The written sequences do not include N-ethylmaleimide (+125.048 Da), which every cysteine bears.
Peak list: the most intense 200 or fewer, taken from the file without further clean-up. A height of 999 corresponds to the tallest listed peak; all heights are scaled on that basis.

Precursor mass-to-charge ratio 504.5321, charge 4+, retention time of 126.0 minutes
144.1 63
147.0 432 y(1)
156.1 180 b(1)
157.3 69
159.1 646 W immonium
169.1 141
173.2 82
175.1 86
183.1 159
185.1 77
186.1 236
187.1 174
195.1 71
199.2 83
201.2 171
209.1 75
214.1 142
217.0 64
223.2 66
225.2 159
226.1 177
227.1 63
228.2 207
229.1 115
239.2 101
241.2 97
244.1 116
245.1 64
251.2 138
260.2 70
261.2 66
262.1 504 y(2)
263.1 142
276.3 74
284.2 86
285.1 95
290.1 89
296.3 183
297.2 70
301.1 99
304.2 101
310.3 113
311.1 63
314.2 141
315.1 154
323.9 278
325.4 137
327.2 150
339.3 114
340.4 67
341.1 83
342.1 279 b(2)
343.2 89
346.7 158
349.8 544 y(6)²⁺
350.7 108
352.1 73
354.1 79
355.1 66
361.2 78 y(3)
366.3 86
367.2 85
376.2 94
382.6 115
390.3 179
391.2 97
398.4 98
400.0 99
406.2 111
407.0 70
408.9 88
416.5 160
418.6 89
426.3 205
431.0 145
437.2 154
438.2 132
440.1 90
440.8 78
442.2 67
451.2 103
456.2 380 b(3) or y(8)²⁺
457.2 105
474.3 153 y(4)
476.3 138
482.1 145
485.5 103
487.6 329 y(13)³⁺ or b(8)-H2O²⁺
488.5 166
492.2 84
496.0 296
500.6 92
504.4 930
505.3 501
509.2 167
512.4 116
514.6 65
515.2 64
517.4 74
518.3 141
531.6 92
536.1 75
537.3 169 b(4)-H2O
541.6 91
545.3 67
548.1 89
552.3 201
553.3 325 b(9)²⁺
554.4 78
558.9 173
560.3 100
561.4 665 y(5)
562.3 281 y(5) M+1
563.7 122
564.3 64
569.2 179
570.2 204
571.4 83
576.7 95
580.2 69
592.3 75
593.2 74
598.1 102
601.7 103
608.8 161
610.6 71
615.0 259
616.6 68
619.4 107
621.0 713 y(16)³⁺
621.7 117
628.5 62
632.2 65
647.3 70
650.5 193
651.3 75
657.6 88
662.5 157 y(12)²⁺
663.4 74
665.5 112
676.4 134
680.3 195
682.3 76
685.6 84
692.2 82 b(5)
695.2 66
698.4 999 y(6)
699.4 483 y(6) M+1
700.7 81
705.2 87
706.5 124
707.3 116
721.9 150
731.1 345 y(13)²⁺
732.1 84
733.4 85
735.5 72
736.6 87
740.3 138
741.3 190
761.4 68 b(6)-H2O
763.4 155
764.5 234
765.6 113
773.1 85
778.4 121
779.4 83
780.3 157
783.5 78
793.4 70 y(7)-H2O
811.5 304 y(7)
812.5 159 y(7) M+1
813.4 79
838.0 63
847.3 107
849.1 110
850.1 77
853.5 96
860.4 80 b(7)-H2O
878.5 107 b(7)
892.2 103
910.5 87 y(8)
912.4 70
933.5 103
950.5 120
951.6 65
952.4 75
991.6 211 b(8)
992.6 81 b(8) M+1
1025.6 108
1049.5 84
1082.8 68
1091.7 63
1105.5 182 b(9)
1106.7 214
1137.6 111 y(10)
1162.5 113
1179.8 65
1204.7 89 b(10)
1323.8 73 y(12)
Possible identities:
1. [Acetyl]-IWNVHSVLNVLHSLVDK (strong)
Modified residues: acetylation on the N-terminus; Formula: C93H147N25O25; Mass error: -0.3 ppm; Intensity explained: 32%; Backbone bonds with an ion: 14 of 16; Measured neutral mass: 2014.099 Da; Stretches of unproven order: N3-V4, S6-V7

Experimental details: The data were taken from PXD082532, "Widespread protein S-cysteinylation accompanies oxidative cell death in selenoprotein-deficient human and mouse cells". The study covers Homo sapiens and Mus musculus. Conditions of this sample: extract: in-gel tryptic digest. Digestion was done with trypsin. Fragment spectra were generated by HCD and measured on Orbitrap Fusion Lumos. Low-resolution MS/MS; allow 0.5 m/z on fragment masses.